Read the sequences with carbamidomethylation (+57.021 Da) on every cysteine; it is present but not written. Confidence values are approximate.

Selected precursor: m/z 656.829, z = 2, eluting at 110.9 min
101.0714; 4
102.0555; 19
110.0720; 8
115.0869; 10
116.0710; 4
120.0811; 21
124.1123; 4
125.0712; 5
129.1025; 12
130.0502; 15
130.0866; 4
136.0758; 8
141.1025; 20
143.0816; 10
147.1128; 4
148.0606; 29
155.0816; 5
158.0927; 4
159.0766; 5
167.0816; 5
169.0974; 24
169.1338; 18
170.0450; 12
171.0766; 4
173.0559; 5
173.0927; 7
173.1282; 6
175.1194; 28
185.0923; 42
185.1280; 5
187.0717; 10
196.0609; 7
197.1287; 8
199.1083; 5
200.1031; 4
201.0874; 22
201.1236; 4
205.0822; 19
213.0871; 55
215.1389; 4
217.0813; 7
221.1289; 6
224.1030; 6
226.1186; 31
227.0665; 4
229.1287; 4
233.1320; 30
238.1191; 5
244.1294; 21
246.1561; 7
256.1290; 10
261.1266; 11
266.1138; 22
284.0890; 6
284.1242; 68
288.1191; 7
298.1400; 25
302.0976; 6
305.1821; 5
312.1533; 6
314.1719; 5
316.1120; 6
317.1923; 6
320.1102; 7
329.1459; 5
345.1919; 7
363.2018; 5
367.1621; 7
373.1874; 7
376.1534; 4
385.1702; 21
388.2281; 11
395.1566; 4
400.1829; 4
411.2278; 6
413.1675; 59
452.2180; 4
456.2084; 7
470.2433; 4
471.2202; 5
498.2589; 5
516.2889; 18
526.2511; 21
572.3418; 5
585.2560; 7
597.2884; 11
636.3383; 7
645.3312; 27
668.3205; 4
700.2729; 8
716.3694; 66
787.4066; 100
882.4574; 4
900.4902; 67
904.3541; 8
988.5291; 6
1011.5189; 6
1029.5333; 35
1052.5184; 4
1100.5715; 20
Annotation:
y1+ +R 175.1194
y2+ +A 246.1561
y3+ +A 317.1923
y4+ +A 388.2281
y5+ +Q 516.2889
y6+ +E 645.3312
y7+ +A 716.3694
y8+ +A 787.4066
y9+ +L 900.4902
y10+ +E 1029.5333
y11+ +A 1100.5715
b2+ +DP 213.0871
b3+ +A 284.1242
b4+ +E 413.1675
b5+ +L 526.2511
b6+ +A 597.2884
b7+ +A 668.3205
y1-NH3+ 158.0927
y2-NH3+ 229.1287
y10-H2O+ 1011.5189
b3-H2O+ 266.1138
b4-H2O+ 395.1566
a2+ 185.0923
a3+ 256.1290
a4+ 385.1702
a5+ 498.2589
int(AA-CO) 115.0869
int(PA-CO) 141.1025
int(AA) 143.0816
int(PA) 169.0974
int(AE-CO) 173.0927
int(LA) 185.1280
int(QA) 200.1031
int(AE) 201.0874
int(PAE) 298.1400
int(AEL) 314.1719
int(AEQ) 329.1459
int(AAEQ) 400.1829
imm Q 101.0714
imm E 102.0555
Likeliest peptide: DPAELAAEQAAAR, 99%
Molecular formula: C54H89N17O21
Calculated mass: 1311.6419 Da
Protein: Translation initiation factor IF-2 (infB, Q7WHG2)
Observed mass: 1311.643 Da
Probably mixed in: M[+15.9949]LDTTVALM[+15.9949]SAK, charge 2, m/z 656.83; its peaks: y1+ 147.1128, b2+ 261.1266, y3+ 305.1821, b3+ 376.1534, y4+ 452.2180, y6+ 636.3383

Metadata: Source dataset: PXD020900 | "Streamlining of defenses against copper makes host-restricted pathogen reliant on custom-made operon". The sample analysed here came from Bordetella bronchiseptica. Sample conditions: material: cells; medium: Stainer-Scholte medium. Proteins were digested with trypsin. Note that the instrument was Q Exactive.